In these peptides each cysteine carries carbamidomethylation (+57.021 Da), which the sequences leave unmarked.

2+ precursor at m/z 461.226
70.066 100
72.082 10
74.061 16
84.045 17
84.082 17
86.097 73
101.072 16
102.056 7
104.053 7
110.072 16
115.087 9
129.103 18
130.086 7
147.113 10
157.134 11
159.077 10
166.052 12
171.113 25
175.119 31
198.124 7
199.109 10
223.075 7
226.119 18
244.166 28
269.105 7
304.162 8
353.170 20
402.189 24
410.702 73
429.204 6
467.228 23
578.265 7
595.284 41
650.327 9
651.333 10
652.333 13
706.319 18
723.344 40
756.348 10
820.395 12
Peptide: TPQQYER (very strong)
Formula: C39H60N12O14
Theoretical neutral mass: 920.4352 Da
Cleavages seen: 6 of 6
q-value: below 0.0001
Source protein: Gamma-aminobutyric acid type B receptor subunit 2 (Gabbr2, Q80T41)
Precursor neutral mass: 920.437 Da
Order not fixed by the main ion series: none
Annotation:
| m/z | ion |
|---|---|
| 70.066 | imm(P) |
| 74.061 | a1 |
| 84.045 | imm(E-H2O) |
| 101.072 | imm(Q) |
| 102.056 | imm(E) |
| 171.113 | a2 |
| 175.119 | y1 |
| 198.124 | internal PQ-CO |
| 199.109 | b2 |
| 226.119 | internal PQ |
| 304.162 | y2 |
| 353.170 | y5-H2O^2 |
| 402.189 | y6-NH3^2 |
| 410.702 | y6^2 |
| 467.228 | y3 |
| 595.284 | y4 |
| 706.319 | y5-NH3 |
| 723.344 | y5 |
| 820.395 | y6 |

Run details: Sample from Mus musculus. Recorded for this sample: material: whole brain; genotype: wild type (Grb2 fl/fl control). Proteins were cut into peptides with trypsin. Acquisition: HCD on Q Exactive Plus.